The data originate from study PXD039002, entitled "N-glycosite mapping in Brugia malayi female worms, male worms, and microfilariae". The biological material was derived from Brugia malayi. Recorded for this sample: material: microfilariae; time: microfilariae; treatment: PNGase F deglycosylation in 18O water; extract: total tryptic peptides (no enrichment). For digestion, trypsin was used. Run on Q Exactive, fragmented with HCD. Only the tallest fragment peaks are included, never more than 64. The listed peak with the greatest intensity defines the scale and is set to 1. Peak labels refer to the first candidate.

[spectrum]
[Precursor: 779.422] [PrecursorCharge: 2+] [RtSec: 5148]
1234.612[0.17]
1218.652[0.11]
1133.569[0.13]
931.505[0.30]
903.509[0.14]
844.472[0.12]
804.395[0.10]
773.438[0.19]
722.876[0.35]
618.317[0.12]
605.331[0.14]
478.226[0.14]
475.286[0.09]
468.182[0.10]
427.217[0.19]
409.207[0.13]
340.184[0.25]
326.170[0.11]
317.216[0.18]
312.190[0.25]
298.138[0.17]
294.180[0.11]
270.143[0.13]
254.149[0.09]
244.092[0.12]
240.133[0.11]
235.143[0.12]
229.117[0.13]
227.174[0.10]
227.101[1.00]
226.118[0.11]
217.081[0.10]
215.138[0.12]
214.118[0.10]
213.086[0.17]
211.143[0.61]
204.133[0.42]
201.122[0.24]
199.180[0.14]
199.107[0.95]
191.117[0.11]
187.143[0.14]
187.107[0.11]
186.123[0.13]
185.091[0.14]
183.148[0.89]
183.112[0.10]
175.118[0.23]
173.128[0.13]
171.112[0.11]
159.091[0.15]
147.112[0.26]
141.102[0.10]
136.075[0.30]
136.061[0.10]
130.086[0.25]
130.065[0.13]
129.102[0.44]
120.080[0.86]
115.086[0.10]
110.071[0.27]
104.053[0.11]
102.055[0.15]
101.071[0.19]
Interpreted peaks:
m/z 147.112: y1 +K
m/z 204.133: y2 +G
m/z 317.216: y3 +L
m/z 475.286: y5 +SA
m/z 903.509: y9
m/z 1133.569: y11 +DN(deam)
m/z 1234.612: y12 +T
m/z 722.876: y14++ +PI
m/z 211.143: b2 +IP
m/z 129.102: y1-H2O
m/z 130.086: y1-NH3
m/z 186.123: y2-H2O
m/z 187.107: y2-NH3
m/z 183.148: a2
m/z 294.180: internal-PIT-H2O
m/z 312.190: internal-PIT
m/z 427.217: internal-PITD
m/z 102.055: imm E
Potential peptides: {"IPITDN(deam)SIVESALGK": "confident"}
Modified residues: deamidation on N6; Elemental formula: C68H116N16O25; Theoretical neutral mass: 1556.8298 Da; Backbone bonds with an ion: 9 of 14; Organism: Brugia malayi; Order not shown by the fragments: D5-N6, S7-E10, S11-A12